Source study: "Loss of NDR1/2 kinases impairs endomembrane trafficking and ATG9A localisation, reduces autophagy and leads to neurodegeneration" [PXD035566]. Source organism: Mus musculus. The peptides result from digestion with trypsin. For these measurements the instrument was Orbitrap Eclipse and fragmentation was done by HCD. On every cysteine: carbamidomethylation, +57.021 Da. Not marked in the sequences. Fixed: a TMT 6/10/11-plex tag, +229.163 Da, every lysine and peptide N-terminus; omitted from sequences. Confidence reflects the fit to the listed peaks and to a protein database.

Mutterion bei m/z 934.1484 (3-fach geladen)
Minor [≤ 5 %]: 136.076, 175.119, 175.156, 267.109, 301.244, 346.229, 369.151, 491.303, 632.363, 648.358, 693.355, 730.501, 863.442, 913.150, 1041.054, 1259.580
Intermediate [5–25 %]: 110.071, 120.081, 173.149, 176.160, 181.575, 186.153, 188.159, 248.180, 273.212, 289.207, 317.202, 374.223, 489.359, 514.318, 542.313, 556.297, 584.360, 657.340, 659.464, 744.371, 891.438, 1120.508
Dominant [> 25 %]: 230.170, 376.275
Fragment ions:
mz,ion
376.275,y1 +K
489.359,y2 +I
659.464,y4 +GI
730.501,y5 +A
317.202,b1 +S
374.223,b2 +G
542.313,b4 +PA
657.340,b5 +D
744.371,b6 +S
891.438,b7 +F
1120.508,b9 +ND
1259.580,b10-NH3
289.207,a1
346.229,a2
514.318,a4
863.442,a7
120.081,F immonium
230.170,tag ion
Match: SGPADSFNDRVFASEM(ox)NAGIIK (very strong)
Formula: C116[13C]8H196N30[15N]2O39S; Calculated monoisotopic mass: 2799.4267 Da; Mass error: -1.2 ppm; Intensity explained: 67%; Bonds covered: 11 of 21; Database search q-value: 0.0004; Organism: Mus musculus; Measured neutral mass: 2799.423 Da